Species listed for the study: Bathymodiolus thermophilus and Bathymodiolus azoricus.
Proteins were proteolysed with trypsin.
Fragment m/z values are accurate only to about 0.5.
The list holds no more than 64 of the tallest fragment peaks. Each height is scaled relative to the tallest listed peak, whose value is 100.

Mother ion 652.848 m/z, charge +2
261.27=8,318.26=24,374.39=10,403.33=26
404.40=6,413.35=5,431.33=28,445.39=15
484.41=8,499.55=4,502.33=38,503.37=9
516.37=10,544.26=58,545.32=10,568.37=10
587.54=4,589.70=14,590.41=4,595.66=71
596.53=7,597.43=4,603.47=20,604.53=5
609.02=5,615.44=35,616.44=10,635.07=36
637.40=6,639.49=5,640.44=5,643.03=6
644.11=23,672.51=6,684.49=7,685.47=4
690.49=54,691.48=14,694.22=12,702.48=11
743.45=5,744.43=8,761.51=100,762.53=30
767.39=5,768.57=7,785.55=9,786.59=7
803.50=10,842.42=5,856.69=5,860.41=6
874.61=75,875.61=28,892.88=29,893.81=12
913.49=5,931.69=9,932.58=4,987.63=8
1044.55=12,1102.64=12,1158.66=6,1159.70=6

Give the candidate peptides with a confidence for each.
MADIIASTGALNK [firm, 99%]

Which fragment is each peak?
m/z 761.51: y8
m/z 874.61: y9
m/z 544.26: b5
m/z 690.49: y7
m/z 502.33: y5
m/z 615.44: b6
m/z 762.53: y8 13C
m/z 431.33: b4
m/z 875.61: y9 13C
m/z 403.33: a4
m/z 318.26: b3
m/z 644.11: parent-H2O++
m/z 603.47: y6
m/z 445.39: y4
m/z 691.48: y7 13C
m/z 1044.55: b11
m/z 1102.64: y11
m/z 702.48: b7
m/z 616.44: b6 13C
m/z 516.37: a5
m/z 545.32: b5 13C
m/z 803.50: b8
m/z 374.39: y3
m/z 785.55: b8-H2O
m/z 931.69: b10
m/z 503.37: y5 13C
m/z 484.41: y5-H2O
m/z 261.27: y2
m/z 744.43: y8-NH3
m/z 987.63: y10
m/z 684.49: b7-H2O
m/z 860.41: b9
m/z 672.51: y7-H2O
m/z 1158.66: b12
m/z 413.35: b4-H2O
m/z 743.45: y8-H2O
m/z 842.42: b9-H2O
m/z 913.49: b10-H2O
m/z 856.69: y9-H2O
m/z 604.53: y6 13C
m/z 932.58: b10 13C

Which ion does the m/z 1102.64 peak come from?
At m/z 1102.64: y11, corresponding to the last 11 residues (DIIASTGALNK), charge 1+.

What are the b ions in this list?
b3, b4, b5, b6, b7, b8, b9, b10, b11 and b12.

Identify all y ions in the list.
y2, y3, y4, y5, y6, y7, y8, y9, y10 and y11.